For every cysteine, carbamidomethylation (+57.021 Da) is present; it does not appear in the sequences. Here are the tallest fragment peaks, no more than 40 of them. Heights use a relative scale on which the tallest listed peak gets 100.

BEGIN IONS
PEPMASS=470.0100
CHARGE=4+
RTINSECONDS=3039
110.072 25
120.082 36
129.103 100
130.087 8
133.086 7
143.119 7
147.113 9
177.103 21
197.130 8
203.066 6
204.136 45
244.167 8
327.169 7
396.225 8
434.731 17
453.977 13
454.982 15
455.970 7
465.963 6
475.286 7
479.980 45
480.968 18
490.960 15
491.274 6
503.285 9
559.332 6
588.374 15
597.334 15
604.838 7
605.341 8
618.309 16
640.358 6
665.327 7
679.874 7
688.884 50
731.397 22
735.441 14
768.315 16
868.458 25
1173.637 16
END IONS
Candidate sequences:
1) SN(+0.98)GLKPAGGLIHLDALDGK: 99%
Modified residues: deamidation on N2
Elemental formula: C82H137N23O27
Calculated mass: 1876.0054 Da
Error: +2.9 ppm
Intensity explained: 57%
Taxon: Homo sapiens
Order not shown by the fragments: G3-K5, G8-L10, A15-D17
Annotation: 110.07 = H immonium | 129.10 = y1-H2O | 130.09 = y1-NH3 | 147.11 = y1 | 203.07 = b2 | 204.14 = y2 | 396.23 = internal-PAGGL | 434.73 = y8++ | 491.27 = y9++ | 503.29 = y5 | 597.33 = y18+++ | 604.84 = y12++ | 605.34 = y12++ M+1 | 618.31 = y6 | 640.36 = y13++ | 679.87 = y14-H2O++ | 688.88 = y14++ | 731.40 = y7 | 868.46 = y8

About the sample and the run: Taxonomy: Homo sapiens. The peptide ions were fragmented by HCD.